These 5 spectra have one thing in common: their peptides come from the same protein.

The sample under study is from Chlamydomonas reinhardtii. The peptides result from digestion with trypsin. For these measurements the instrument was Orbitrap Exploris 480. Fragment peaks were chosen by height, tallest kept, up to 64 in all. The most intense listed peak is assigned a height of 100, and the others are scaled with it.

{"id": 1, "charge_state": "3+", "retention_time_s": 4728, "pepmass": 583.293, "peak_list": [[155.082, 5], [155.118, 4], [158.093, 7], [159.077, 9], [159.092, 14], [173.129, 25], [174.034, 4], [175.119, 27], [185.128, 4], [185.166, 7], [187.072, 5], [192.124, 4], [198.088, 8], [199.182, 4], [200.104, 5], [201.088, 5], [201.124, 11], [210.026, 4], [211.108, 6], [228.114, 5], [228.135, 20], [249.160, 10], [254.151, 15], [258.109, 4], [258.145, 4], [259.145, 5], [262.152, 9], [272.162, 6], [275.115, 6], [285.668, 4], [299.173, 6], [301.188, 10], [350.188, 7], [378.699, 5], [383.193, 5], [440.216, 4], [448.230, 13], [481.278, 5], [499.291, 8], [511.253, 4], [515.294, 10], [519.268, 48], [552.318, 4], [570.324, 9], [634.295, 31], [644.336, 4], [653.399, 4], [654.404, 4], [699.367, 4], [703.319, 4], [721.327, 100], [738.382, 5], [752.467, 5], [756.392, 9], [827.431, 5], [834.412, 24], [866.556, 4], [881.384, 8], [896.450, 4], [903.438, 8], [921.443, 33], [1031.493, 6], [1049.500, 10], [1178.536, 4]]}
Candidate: VQASLAEGASLSDAWSR
Assignment confidence: 0.99
Runners-up: none close
Fragment assignments:
175.119: y1 +R
262.152: y2 +S
448.230: y3 +W
519.268: y4 +A
634.295: y5 +D
721.327: y6 +S
834.412: y7 +L
921.443: y8 +S
1049.500: y10 +GA
1178.536: y11 +E
228.135: b2 +VQ
299.173: b3 +A
499.291: b5 +SL
570.324: b6 +A
699.367: b7 +E
756.392: b8 +G
827.431: b9 +A
158.093: y1-NH3
703.319: y6-H2O
903.438: y8-H2O
1031.493: y10-H2O
211.108: b2-NH3
481.278: b5-H2O
552.318: b6-H2O
738.382: b8-H2O
896.450: b10-H2O
159.077: int AS
173.129: int SL-CO
185.128: int LA
187.072: int EG
200.104: int QA
201.088: int AE
201.124: int SL
254.151: int ASL-H2O
258.109: int AEG
272.162: int ASL
159.092: imm. W

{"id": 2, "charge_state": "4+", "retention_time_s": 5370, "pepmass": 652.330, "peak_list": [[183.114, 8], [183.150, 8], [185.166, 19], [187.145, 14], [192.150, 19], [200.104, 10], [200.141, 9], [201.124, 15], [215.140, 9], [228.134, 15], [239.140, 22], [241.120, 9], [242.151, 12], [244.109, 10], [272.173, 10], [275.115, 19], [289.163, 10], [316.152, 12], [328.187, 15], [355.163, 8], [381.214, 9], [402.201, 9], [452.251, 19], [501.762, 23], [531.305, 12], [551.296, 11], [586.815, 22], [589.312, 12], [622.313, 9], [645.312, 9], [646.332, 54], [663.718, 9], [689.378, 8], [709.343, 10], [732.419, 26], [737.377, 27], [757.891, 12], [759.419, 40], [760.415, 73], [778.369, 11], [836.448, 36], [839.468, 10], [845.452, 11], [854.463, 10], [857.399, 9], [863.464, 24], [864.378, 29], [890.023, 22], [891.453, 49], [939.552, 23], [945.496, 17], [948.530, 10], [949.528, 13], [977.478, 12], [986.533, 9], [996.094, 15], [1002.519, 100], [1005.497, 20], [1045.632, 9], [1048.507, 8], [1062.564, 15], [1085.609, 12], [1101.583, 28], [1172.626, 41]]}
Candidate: GGLFRTGAMNSGDGIAVGWLGHASFK
Assignment confidence: 0.99
Runners-up: none close
Fragment assignments:
381.214: y3 +SFK
452.251: y4 +A
589.312: y5 +H
646.332: y6 +G
759.419: y7 +L
945.496: y8 +W
1002.519: y9 +G
501.762: y9^2+
1101.583: y10 +V
551.296: y10^2+
1172.626: y11 +A
586.815: y11^2+
757.891: y15^2+
228.134: b3 +GGL
531.305: b5 +FR
689.378: b7 +TG
760.415: b8 +A
891.453: b9 +M
1005.497: b10 +N
200.141: a3
732.419: a8
863.464: a9
244.109: int GW
Likely co-fragmented peptide: LGANIVNGLFMR, 2+, precursor 652.86. Ions: b3 242.151, y6 737.377, y7 836.448, y8 949.528

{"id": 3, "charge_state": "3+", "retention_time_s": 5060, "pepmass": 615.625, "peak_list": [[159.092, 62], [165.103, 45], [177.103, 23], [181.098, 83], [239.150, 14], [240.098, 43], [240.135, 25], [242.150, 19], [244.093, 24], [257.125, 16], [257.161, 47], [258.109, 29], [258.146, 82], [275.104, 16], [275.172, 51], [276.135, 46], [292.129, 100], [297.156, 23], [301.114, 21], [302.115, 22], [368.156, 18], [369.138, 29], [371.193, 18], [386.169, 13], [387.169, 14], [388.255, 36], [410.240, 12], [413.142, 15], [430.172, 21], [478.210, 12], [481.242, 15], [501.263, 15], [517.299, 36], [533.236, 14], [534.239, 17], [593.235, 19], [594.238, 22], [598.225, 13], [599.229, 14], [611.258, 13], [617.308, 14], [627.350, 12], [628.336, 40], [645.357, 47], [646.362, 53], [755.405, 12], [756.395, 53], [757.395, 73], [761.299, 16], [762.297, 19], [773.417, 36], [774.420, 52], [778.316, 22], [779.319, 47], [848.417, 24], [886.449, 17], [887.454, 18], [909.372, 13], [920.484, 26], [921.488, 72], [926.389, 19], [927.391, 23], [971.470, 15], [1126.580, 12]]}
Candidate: YQWDQGFFQQEIQK
Assignment confidence: 0.99
Runners-up: none close
Fragment assignments:
275.172: y2 +QK
388.255: y3 +I
517.299: y4 +E
645.357: y5 +Q
773.417: y6 +Q
920.484: y7 +F
292.129: b2 +YQ
478.210: b3 +W
593.235: b4 +D
778.316: b6 +QG
257.161: y2-H2O
258.146: y2-NH3
627.350: y5-H2O
628.336: y5-NH3
755.405: y6-H2O
756.395: y6-NH3
275.104: b2-NH3
301.114: int DQG
368.156: int QQE-H2O
371.193: int QEI
386.169: int QQE
430.172: int QWD
533.236: int FQQE
159.092: imm. W

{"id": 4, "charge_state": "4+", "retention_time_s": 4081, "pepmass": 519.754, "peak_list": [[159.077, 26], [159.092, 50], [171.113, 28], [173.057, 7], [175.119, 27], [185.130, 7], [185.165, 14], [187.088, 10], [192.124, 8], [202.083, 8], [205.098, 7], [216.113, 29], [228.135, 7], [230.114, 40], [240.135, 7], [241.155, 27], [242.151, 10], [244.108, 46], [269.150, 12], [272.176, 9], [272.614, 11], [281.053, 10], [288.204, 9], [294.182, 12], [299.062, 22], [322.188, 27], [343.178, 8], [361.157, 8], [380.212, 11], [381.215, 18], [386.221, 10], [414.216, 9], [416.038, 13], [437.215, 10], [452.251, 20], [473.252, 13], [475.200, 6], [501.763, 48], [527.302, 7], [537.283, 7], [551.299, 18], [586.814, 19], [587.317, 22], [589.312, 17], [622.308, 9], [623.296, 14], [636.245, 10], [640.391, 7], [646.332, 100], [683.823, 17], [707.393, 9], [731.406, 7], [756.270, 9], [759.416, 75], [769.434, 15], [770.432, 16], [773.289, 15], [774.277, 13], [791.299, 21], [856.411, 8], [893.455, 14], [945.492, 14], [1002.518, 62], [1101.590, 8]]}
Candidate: TGAMNSGDGIAVGWLGHASFK
Assignment confidence: 0.99
Runners-up: none close
Fragment assignments:
294.182: y2 +FK
381.215: y3 +S
452.251: y4 +A
589.312: y5 +H
646.332: y6 +G
216.113: y6^3+
759.416: y7 +L
380.212: y7^2+
945.492: y8 +W
473.252: y8^2+
1002.518: y9 +G
501.763: y9^2+
1101.590: y10 +V
551.299: y10^2+
586.814: y11^2+ +A
159.077: b2 +TG
230.114: b3 +A
361.157: b4 +M
475.200: b5 +N
791.299: b9
773.289: b9-H2O
774.277: b9-NH3
171.113: int GI
173.057: int GD
185.130: int IA
202.083: int NS
228.135: int AVG
242.151: int GIA
244.108: int GW
343.178: int VGW
414.216: int AVGW
159.092: imm. W
587.317: y11^2+ M+1

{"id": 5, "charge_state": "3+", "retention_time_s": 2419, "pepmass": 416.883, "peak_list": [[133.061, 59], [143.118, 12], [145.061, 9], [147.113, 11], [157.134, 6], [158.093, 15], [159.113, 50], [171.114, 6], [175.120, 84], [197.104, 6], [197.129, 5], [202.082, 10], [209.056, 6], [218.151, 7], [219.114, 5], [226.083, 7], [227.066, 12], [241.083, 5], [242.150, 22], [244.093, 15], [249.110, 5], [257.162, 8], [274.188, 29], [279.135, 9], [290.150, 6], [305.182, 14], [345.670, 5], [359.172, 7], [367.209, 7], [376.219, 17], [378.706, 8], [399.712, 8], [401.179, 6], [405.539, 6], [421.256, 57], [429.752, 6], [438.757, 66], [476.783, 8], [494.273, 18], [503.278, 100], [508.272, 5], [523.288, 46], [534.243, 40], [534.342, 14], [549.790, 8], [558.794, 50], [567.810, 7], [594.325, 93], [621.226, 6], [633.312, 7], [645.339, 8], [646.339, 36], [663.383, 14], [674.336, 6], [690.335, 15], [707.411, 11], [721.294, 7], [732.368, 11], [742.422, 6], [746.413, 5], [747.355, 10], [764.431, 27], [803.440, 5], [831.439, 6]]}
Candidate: DQEGRELFVR
Assignment confidence: 0.99
Runners-up: none close
Fragment assignments:
175.120: y1 +R
274.188: y2 +V
421.256: y3 +F
534.342: y4 +L
663.383: y5 +E
438.757: y7^2+ +GR
503.278: y8^2+ +E
244.093: b2 +DQ
158.093: y1-NH3
257.162: y2-NH3
429.752: y7-H2O^2+
494.273: y8-H2O^2+
558.794: y9-NH3^2+
226.083: b2-H2O
227.066: b2-NH3

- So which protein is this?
  Photosystem II CP47 reaction center protein (psbB, P37255).

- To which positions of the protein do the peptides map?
  YQWDQGFFQQEIQK (273-286), VQASLAEGASLSDAWSR (288-304), GGLFRTGAMNSGDGIAVGWLGHASFK (322-347), TGAMNSGDGIAVGWLGHASFK (327-347), DQEGRELFVR (348-357).

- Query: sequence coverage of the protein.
  The peptides cover 67 of the 508 residues, i.e. 13%.